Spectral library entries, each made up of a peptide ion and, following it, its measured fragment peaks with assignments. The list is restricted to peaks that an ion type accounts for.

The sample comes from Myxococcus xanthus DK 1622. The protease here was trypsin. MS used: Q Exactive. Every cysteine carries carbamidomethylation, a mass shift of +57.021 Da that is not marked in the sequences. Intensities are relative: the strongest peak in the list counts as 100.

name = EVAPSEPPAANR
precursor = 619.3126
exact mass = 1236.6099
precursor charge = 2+
Peak m/z	abundance [%]	Ion
1009.505	9	y10
938.468	41	y9
841.413	21	y8
754.381	14	y7
625.341	100	y6
608.315	14	y6-NH3
528.288	15	y5
505.258	9	y10++
469.738	39	y9++
385.175	7	int APSE
314.134	20	int PSE
313.174	26	y6++
300.156	5	b3
296.124	25	int PSE-H2O
282.146	7	b3-H2O
256.130	3	int APS
229.118	24	b2
211.107	7	b2-H2O
201.124	30	a2
185.092	16	int PS
175.119	14	y1
169.097	9	int AP
167.082	12	int PS-H2O
157.097	10	int PS-CO
141.102	8	int AP-CO
102.056	4	a1
END
Assignment confidence: 99%

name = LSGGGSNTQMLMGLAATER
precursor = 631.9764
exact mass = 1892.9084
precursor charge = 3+
Peak m/z	abundance [%]	Ion
1046.498	11	b11
961.516	26	y9
933.404	22	b10
916.386	14	b10-NH3
915.393	14	b10-H2O
848.429	61	y8
802.369	22	b9
785.341	10	b9-NH3
784.358	9	b9-H2O
717.388	100	y7
660.367	18	y6
547.284	70	y5
476.247	39	y4
405.210	16	y3
201.124	15	b2
175.119	37	y1
173.128	13	a2
END
Assignment confidence: 99%

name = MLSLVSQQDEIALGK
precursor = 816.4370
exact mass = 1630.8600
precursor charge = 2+
Peak m/z	abundance [%]	Ion
1187.634	48	y11
1088.558	100	y10
429.197	25	int DEIA
427.237	33	b4-H2O
388.256	40	y4
332.163	49	b3
317.220	26	y3
314.152	49	b3-H2O
245.131	46	b2
217.137	83	a2
204.134	45	y2
187.107	46	y2-NH3
129.102	44	y1-H2O
END
Assignment confidence: 99%